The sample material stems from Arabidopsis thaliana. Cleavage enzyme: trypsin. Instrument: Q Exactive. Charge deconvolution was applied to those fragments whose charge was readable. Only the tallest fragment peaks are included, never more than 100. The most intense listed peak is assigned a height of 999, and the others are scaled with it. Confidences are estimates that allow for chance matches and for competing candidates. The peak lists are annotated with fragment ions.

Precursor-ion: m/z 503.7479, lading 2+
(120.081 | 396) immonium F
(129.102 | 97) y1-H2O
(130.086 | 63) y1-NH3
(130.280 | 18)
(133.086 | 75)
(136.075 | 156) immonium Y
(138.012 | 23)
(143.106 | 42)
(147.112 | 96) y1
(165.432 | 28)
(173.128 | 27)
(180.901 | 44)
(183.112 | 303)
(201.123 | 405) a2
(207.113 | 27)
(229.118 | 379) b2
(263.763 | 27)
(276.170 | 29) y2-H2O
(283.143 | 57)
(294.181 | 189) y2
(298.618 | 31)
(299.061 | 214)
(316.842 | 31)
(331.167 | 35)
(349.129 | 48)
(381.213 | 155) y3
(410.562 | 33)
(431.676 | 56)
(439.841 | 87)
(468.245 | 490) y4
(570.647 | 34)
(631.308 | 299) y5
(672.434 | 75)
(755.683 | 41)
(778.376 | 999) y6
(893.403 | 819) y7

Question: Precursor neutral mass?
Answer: It is 1005.481 Da, since (m/z − 1.00728) × 2 gives that value.

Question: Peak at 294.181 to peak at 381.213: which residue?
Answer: It works out to 87.032, which fits serine (S) (residue mass 87.032).

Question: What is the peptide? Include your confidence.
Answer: LDFYSSFK 99%

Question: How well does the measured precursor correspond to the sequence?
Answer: Against the calculated m/z of 503.7477, the error is +0.5 ppm.

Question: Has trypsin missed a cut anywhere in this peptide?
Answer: Missed sites: 0.

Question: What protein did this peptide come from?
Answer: Probable protein arginine N-methyltransferase 3 (PRMT3, Q0WVD6), residues 91 to 98; it is shared, with other genes numbering 2.

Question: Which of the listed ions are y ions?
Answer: y1, y2, y3, y4, y5, y6 and y7.